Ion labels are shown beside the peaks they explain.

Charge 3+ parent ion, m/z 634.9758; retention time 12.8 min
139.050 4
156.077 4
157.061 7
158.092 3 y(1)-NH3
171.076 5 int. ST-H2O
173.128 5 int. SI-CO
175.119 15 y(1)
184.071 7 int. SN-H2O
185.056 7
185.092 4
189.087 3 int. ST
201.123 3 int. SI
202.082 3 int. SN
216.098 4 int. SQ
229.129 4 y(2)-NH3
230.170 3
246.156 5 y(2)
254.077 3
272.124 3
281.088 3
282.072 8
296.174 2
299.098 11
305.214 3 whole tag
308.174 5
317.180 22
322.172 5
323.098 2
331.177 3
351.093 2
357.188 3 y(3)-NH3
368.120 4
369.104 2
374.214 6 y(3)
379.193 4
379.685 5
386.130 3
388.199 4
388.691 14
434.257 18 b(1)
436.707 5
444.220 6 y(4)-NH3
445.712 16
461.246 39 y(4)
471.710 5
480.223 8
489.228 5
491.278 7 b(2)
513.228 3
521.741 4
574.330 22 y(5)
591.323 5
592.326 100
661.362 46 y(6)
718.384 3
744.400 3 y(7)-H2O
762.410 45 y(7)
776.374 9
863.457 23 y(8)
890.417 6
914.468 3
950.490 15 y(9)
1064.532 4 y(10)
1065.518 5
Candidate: (+304.21)-EGM(+15.99)SNNSTTSISQAR [0.99]
Theoretical neutral mass: 1901.9074 Da
Error: -0.9 ppm
Explained intensity: 49%
Bond coverage: 12 of 14
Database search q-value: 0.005
Source protein: Guanine nucleotide-binding protein subunit gamma (Gng4, A0A8I6AF64)
Location: 142-156
Species: Rattus norvegicus
Measured neutral mass: 1901.906 Da

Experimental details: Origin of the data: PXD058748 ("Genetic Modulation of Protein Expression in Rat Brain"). The sample derives from Rattus norvegicus. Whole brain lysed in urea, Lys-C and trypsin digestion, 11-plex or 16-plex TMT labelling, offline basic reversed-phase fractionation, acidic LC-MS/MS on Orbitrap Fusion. Proteolytic enzyme: trypsin. Mass spectrometer: Orbitrap Fusion. Fragmentation method: HCD.